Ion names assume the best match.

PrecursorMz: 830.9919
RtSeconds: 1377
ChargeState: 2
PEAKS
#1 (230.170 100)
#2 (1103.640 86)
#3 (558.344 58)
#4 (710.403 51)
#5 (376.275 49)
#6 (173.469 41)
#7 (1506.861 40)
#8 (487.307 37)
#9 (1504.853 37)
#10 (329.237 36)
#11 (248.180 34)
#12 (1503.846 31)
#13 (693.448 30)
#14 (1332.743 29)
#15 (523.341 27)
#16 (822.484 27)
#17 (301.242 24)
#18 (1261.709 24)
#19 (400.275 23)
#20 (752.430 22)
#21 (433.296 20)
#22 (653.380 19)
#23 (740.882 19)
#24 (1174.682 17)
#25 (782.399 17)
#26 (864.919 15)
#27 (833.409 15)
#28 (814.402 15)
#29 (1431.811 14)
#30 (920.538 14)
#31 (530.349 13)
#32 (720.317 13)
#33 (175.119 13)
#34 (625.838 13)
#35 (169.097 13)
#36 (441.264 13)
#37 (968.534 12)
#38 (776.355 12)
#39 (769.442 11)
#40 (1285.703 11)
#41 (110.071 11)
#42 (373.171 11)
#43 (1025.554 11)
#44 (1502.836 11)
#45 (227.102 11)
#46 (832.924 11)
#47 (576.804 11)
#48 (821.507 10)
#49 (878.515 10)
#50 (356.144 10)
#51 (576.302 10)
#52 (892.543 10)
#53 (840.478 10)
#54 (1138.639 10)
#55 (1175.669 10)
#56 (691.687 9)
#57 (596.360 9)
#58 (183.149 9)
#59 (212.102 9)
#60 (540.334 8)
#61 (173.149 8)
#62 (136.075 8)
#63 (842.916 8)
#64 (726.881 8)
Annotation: y1 at 376.275, y2 at 523.341, y4 at 693.448, y5 at 821.507, y6 at 892.543, y8 at 1103.640, y9 at 1174.682, y10 at 1261.709, y11 at 1332.743, b1 at 329.237, b2 at 400.275, b3 at 487.307, b4 at 558.344, b6 at 769.442, b7 at 840.478, b8 at 968.534, b9 at 1025.554, b10 at 1138.639, b11 at 1285.703, b4-H2O at 540.334, a1 at 301.242, a4 at 530.349, precursor-NH3^2 at 822.484, internal AP at 169.097, internal PN at 212.102, whole tag at 230.170
What it could be:
* (tmt)-VASAPNAQGLFK(tmt), probability 99%
Modifications: a TMT 6/10/11-plex tag on the N-terminus and a TMT 6/10/11-plex tag on K12
Explained intensity: 52%
Cleavages seen: 10 of 11
Protein: non-specific serine/threonine protein kinase (CTHT_0005670, G0RY73)
Species: Chaetomium thermophilum
Residues whose order the peaks leave open: P5-N6

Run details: The sample originates from Thermochaetoides thermophila. Conditions of this sample: strain: CGMCC 3.17990; material: mycelium; medium: CCM medium; time: 3 days growth; temperature: 30, 50 and 55 °C mixed in one TMT set; fraction: 5. The sample was digested using trypsin. Acquisition: HCD on Q Exactive Plus.